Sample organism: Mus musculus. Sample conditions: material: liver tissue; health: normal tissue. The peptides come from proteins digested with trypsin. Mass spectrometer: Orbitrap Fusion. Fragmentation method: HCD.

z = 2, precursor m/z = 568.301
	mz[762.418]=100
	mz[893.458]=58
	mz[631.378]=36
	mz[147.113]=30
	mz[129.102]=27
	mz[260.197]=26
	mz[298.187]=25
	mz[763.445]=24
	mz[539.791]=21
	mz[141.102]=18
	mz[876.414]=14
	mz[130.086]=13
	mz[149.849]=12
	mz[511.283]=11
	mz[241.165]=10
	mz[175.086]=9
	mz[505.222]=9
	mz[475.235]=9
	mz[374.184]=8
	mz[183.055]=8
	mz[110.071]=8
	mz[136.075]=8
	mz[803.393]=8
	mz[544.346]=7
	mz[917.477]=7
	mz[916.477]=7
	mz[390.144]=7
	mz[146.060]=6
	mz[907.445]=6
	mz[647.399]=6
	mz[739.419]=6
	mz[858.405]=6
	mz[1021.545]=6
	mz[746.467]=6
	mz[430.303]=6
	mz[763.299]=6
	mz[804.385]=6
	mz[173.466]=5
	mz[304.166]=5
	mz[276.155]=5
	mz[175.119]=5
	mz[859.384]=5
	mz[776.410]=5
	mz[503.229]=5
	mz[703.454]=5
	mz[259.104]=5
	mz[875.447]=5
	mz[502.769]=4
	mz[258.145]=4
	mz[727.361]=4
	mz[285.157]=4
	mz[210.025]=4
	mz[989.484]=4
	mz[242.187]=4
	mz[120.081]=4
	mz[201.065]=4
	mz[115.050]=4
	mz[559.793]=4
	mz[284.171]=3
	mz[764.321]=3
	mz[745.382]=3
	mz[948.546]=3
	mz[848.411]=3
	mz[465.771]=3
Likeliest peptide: KNMMEK(+114.04)IK 90%; NKMMEK(+114.04)IK 10%
Modifications: a diglycine remnant of ubiquitin on K6 | Calculated monoisotopic mass: 1134.5889 Da | Taxon: Mus musculus | Residues whose order the peaks leave open: K1-N2, E5-K6
Fragment matches under the best match:
129.102 → y1-H2O
130.086 → y1-NH3
147.113 → y1
242.187 → y2-H2O
260.197 → y2
374.184 → b3
503.229 → int(MEK(+114.04))
505.222 → b4
559.793 → parent-NH3++
631.378 → y4
762.418 → y5
848.411 → a6
858.405 → b6-H2O
859.384 → b6-NH3
875.447 → y6-H2O
876.414 → b6
893.458 → y6
989.484 → b7